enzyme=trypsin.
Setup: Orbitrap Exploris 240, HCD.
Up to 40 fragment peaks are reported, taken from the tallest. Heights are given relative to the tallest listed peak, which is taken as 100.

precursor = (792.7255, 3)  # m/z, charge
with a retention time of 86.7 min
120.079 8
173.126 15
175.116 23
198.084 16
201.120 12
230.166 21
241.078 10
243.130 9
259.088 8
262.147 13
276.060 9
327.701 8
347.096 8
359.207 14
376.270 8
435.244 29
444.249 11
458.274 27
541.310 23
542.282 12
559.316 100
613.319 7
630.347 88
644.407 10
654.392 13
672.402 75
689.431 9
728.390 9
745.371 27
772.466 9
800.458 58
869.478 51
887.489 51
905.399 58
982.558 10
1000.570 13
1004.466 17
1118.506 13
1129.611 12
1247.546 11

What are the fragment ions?
175.116 y1
262.147 y2
559.316 y5
630.347 y6
745.371 y7
905.399 y8
1004.466 y9
1118.506 y10
1247.546 y11
359.207 b1
458.274 b2
672.402 b4
800.458 b5
887.489 b6
1000.570 b7
1129.611 b8
444.249 y4-18
542.282 y5-17
613.319 y6-17
541.310 b3-18
654.392 b4-18
869.478 b6-18
982.558 b7-18
644.407 a4
772.466 a5
173.126 internal VT-28
201.120 internal VT
241.078 internal EE-18
243.130 internal LE
259.088 internal EE
276.060 internal C[Carbamidomethyl]D
347.096 internal C[Carbamidomethyl]DA
230.166 cleaved tag

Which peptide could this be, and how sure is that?
[TMT6plex]-EVTLQSLEENVC[Carbamidomethyl]DAPSLSR
Estimated probability: 99%